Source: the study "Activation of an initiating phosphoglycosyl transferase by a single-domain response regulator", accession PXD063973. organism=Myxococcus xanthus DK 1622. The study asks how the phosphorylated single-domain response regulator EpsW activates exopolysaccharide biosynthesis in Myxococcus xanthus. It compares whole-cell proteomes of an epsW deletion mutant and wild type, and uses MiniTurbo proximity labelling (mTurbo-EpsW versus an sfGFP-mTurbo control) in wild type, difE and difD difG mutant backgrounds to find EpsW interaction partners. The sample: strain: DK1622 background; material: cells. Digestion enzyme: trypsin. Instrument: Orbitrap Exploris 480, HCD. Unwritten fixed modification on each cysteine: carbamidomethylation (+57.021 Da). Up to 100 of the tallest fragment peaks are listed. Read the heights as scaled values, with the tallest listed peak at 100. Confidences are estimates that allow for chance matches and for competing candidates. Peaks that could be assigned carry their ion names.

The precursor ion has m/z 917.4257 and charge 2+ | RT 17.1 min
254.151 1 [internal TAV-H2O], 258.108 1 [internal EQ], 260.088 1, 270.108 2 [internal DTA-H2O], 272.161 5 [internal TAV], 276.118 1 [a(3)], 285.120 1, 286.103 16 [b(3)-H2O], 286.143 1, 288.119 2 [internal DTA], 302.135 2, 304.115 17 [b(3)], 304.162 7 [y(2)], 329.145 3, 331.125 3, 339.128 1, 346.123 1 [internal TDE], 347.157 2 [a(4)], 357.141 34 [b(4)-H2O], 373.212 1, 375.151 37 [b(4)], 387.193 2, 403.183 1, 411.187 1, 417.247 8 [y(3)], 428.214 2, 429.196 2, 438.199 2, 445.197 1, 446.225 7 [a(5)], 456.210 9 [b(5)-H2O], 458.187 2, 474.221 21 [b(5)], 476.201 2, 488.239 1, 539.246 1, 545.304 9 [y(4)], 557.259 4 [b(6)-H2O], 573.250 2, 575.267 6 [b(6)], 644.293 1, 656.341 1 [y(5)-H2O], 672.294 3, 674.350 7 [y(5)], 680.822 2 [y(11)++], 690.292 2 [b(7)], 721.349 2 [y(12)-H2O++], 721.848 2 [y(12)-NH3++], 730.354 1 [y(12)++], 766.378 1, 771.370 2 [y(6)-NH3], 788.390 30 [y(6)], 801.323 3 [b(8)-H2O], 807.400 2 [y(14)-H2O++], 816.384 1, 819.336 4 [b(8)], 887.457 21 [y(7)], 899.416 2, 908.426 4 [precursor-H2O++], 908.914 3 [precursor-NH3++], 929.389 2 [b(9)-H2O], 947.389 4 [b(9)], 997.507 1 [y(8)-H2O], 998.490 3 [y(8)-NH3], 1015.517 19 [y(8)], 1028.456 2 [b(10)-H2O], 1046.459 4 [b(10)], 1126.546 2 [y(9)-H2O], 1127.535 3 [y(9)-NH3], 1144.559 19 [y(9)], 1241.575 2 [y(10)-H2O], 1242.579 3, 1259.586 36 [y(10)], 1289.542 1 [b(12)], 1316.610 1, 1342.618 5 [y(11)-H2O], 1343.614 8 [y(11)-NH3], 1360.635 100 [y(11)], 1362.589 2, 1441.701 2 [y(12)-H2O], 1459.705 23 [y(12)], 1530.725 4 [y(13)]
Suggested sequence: SDTAVTDEQVNEQLER
Certainty: confident, 99%
Modified residues: none; Calculated monoisotopic mass: 1832.8388 Da; Precursor mass error: -1.1 ppm; Share of listed intensity explained: 91%; Protein's organism: Myxococcus xanthus; Residues the ladder does not order: S1-T3, E15-R16